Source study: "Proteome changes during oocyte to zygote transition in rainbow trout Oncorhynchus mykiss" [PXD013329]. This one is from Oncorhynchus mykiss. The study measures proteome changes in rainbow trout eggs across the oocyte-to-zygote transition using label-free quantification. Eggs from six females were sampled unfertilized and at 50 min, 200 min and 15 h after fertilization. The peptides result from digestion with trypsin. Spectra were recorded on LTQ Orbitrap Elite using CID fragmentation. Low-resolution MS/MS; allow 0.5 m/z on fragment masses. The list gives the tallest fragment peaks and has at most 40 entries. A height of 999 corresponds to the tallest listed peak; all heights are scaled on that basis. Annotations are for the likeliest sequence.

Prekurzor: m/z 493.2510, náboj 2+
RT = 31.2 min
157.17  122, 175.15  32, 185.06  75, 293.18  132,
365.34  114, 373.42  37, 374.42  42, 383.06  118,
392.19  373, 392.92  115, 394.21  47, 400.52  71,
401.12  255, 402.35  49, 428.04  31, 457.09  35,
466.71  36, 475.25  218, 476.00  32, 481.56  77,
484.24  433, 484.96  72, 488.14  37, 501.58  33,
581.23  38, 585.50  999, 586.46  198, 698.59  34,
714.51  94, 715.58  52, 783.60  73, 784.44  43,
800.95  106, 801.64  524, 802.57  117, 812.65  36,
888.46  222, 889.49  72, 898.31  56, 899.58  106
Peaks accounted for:
y1+: 175.15
y5+: 585.50
y5++: 293.18
y6+: 714.51
y7+: 801.64
y8+: 888.46
b2+: 185.06
b4+: 401.12
y7-H2O++: 392.19
b4-H2O+: 383.06
a2+ or y1-H2O+: 157.17
p-H2O++: 484.24
y5+ isotope: 586.46
y6+ isotope: 715.58
y7+ isotope: 802.57
y8+ isotope: 889.49
Best candidate: PSSEPAIER [99%]
Mods: none
Molecular formula: C41H68N12O16
Theoretical neutral mass: 984.4876 Da
Explained intensity: 71%
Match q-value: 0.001
Measured neutral mass: 984.487 Da
Order not fixed by the main ion series: P5-E8